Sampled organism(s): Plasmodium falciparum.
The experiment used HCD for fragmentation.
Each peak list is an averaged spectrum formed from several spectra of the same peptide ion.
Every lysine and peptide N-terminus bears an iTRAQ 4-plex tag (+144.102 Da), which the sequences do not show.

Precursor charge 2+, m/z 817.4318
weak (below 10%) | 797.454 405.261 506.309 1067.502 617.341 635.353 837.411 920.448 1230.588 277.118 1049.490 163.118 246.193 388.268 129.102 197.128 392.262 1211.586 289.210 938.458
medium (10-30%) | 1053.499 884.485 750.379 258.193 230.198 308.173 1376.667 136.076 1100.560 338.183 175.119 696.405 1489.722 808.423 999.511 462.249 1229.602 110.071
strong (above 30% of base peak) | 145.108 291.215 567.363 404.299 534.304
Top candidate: IFETDSTEYIK
Chance of being right: 99%
Runners-up: none close
Calculated monoisotopic mass: 1632.8490 Da; Intensity explained: 80%; Backbone bonds with an ion: 10 of 10
Annotation: 136.076 (Y immonium), 145.108 (whole tag), 230.198 (a1), 258.193 (b1), 277.118 (FE internal), 291.215 (y1), 404.299 (y2), 405.261 (b2), 506.309 (a3), 534.304 (b3), 567.363 (y3), 617.341 (b4-H2O), 635.353 (b4), 696.405 (y4), 750.379 (b5), 797.454 (y5), 808.423 (parent-H2O++), 837.411 (b6), 884.485 (y6), 920.448 (b7-H2O), 938.458 (b7), 999.511 (y7), 1049.490 (b8-H2O), 1067.502 (b8), 1100.560 (y8), 1211.586 (y9-H2O), 1229.602 (y9), 1230.588 (y9 M+1), 1376.667 (y10)